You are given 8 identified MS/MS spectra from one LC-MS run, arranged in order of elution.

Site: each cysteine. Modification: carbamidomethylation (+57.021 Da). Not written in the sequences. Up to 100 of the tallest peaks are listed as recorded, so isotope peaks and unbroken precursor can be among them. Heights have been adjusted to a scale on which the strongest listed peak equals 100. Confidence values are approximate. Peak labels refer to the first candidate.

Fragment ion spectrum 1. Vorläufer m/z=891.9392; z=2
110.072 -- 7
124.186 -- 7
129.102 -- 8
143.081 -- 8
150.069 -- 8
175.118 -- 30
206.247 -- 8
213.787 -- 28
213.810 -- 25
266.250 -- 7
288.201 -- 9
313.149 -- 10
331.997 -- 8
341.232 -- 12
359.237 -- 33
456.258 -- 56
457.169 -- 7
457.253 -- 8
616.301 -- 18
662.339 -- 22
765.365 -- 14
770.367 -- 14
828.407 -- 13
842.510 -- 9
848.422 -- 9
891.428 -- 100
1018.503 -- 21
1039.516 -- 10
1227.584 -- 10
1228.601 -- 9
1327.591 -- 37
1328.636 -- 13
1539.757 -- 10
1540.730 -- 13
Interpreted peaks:
175.118,y1 +R
662.339,y6
848.422,y8 +AD
1018.503,y10 +AV
341.232,b3 +ALR
456.258,b4 +D
765.365,b7 +GHD
110.072,Imm-H
First choice: ALRDGHDAVADEIASSR (confidence 0.90)
Molecular formula: C72H119N25O28
Calculated mass: 1781.8656 Da
Residues the ladder does not order: A1-R3, G5-D7, A8-V9, A10-D11, E12-S16

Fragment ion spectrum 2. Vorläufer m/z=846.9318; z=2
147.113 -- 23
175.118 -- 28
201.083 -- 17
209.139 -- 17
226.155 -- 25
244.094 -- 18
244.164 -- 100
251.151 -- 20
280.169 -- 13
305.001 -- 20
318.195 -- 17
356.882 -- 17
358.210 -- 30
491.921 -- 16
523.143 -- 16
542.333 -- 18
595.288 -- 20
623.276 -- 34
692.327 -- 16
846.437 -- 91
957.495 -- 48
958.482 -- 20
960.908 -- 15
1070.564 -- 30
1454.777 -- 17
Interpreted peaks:
147.113,y1 +K
244.164,y2 +P
358.210,y3 +N
542.333,y5 +LA
957.495,y10
1070.564,y11 +L
201.083,b2 +EA
623.276,b6
226.155,y2-H2O
251.151,internal HL
First choice: EAVDAHLTAAGDLANPK (confidence 0.90)
Molecular formula: C72H117N21O26
Calculated mass: 1691.8479 Da
Residues the ladder does not order: E1-A2, V3-H6, T8-D12, L13-A14

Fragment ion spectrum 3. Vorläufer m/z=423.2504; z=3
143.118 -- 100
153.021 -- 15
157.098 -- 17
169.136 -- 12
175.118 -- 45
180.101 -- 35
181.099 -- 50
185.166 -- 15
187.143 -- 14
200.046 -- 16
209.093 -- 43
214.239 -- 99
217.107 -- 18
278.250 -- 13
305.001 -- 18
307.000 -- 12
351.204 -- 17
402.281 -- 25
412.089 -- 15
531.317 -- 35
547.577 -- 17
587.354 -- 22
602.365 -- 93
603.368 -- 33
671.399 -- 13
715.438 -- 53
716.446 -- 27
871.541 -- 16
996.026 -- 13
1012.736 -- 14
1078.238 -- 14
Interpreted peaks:
175.118,y1 +R
402.281,y3 +VK
531.317,y4 +E
602.365,y5 +A
715.438,y6 +I
871.541,y8 +GV
209.093,b2-H2O
603.368,y5 13C
716.446,y6 13C
First choice: EPGIGVIAEVKR (confidence 0.99)
Molecular formula: C56H98N16O17
Calculated mass: 1266.7296 Da
Residues the ladder does not order: E1-I4, G5-V6, V10-K11

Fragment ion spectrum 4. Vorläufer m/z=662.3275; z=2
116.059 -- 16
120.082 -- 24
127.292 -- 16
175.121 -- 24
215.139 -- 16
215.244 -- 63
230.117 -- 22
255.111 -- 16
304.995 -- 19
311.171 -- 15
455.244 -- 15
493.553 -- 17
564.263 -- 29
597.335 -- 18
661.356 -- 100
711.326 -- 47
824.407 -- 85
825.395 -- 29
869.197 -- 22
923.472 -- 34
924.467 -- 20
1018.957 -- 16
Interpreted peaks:
175.121,y1 +R
564.263,y5
711.326,y6 +F
824.407,y7 +L
923.472,y8 +V
255.111,b3-H2O
230.117,internal TQ
120.082,Imm-F
924.467,y8 13C
First choice: GNTQVLFSNMGR (confidence 0.90)
Molecular formula: C55H90N18O18S
Calculated mass: 1322.6401 Da
Residues the ladder does not order: G1-Q4, S8-G11

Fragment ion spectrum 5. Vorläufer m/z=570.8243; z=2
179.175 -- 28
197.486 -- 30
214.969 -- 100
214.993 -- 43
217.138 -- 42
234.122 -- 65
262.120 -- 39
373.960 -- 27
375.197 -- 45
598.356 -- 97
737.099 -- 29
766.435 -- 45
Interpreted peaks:
598.356,y6
766.435,y8 +PA
262.120,b2 +NF
375.197,b3 +L
234.122,a2
First choice: NFLPAPGPVTK (confidence 0.90)
Molecular formula: C54H85N13O14
Calculated mass: 1139.6339 Da
Residues the ladder does not order: N1-F2, P4-A5, P6-K11

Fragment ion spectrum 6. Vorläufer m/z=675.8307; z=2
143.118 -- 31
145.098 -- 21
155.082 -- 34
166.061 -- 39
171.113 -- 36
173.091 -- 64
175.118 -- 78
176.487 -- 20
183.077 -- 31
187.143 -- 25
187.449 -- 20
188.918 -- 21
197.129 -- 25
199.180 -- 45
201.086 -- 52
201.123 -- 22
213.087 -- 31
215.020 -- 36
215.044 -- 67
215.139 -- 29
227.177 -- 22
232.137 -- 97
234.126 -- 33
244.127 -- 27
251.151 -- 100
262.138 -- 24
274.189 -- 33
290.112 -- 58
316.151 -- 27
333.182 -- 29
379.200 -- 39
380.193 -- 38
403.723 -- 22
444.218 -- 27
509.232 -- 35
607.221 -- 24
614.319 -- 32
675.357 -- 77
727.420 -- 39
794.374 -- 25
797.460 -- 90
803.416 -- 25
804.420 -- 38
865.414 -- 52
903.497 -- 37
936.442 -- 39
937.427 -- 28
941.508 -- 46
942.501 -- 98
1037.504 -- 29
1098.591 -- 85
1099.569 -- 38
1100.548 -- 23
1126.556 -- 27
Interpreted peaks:
333.182,y3 +GEK
794.374,y7
865.414,y8 +A
936.442,y9 +A
1037.504,y10 +T
201.086,b2 +EA
316.151,y3-NH3
183.077,b2-H2O
173.091,a2
First choice: EALTAAQDAFGEK (confidence 0.99)
Molecular formula: C58H91N15O22
Calculated mass: 1349.6463 Da
Residues the ladder does not order: E1-A2, Q7-F10, G11-K13

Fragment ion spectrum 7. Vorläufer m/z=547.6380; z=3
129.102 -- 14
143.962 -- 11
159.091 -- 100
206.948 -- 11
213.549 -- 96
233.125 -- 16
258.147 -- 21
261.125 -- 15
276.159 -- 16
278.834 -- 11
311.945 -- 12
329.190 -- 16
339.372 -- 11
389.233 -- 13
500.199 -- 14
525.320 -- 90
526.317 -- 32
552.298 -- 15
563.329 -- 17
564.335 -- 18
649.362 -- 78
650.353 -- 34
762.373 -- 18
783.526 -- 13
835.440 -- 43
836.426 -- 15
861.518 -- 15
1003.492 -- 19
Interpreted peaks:
329.190,y3 +GPR
525.320,y5 +PV
762.373,b6
1003.492,b8 +IQ
First choice: KLDFEEIQIPVGPR (confidence 0.90)
Molecular formula: C75H121N19O22
Calculated mass: 1639.8934 Da
Residues the ladder does not order: K1-E6, I7-Q8, P10-V11, G12-R14

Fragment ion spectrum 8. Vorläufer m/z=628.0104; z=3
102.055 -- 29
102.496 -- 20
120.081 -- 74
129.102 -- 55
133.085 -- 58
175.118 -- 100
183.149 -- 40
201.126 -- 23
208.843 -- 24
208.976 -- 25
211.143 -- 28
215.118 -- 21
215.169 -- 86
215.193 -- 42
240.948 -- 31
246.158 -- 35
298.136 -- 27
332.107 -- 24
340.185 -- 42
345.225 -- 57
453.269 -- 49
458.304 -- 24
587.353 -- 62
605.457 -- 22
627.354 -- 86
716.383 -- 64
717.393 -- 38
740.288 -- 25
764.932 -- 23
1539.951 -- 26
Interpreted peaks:
175.118,y1 +R
246.158,y2 +A
345.225,y3 +V
458.304,y4 +L
587.353,y5 +E
716.383,y6 +E
129.102,a2
332.107,internal TDD
340.185,internal PIE
453.269,internal PIEL
102.055,Imm-E
717.393,y6 13C
First choice: GVPIELLTDDIEELVAR (confidence 0.90)
Molecular formula: C83H140N20O29
Calculated mass: 1881.0095 Da
Residues the ladder does not order: G1-I11

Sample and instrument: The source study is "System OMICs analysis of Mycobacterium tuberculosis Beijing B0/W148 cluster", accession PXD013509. Species: Mycobacterium tuberculosis. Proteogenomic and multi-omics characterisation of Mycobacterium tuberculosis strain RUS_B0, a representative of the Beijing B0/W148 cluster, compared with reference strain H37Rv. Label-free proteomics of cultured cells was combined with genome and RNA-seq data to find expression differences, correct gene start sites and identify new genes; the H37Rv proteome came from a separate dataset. Conditions of this sample: material: cells; medium: Middlebrook 7H9 with OADC; extract: whole-cell lysate, in-gel trypsin digest. Digestion protease: trypsin. Instrument for these spectra: Q Exactive.